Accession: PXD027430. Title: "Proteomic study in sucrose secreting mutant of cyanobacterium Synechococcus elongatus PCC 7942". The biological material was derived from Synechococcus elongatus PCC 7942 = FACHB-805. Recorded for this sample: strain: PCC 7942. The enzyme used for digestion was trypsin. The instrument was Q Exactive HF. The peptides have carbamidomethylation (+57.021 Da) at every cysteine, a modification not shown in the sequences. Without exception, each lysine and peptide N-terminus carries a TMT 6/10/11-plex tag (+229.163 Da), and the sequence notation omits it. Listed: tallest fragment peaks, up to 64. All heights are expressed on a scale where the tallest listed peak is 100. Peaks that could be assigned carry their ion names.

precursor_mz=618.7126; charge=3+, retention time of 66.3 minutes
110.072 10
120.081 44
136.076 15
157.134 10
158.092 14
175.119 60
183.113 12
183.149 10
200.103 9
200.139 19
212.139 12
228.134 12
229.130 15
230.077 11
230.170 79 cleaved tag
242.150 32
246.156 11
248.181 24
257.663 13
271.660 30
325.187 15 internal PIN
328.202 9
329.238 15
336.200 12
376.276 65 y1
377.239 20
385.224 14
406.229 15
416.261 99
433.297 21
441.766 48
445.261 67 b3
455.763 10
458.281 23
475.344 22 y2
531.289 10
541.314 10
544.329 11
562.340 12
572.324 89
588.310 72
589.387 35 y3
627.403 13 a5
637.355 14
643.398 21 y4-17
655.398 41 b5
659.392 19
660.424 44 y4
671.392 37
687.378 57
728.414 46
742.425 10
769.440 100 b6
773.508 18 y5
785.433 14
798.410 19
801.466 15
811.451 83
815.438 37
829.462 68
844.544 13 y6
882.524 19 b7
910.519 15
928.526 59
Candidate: GGTPINIQAIANVK
Match confidence: 0.99
PTMs: only the fixed ones | Molecular formula: C77[13C]8H146N20[15N]2O23 | Precursor mass error: +1.0 ppm | Explained intensity: 29% | Cleavages seen: 10 of 13 | Protein: Band 7 protein (SEA0026, Q54705) | Location: 117-130 | Protein's organism: Synechococcus elongatus | Neutral mass: 1853.116 Da | Order not fixed by the main ion series: G1-T3, P4-I5
Further peaks fit a co-eluting peptide: VENVGTVLQVGDGIAR/3 at m/z 619.35, with y1 175.119, y2 246.156, y4 416.261, b2 458.281, y5 531.289, b3 572.324, y6 588.310, b4 671.392, y7 687.378, b5 728.414, y8 815.438, b6 829.462, b7 928.526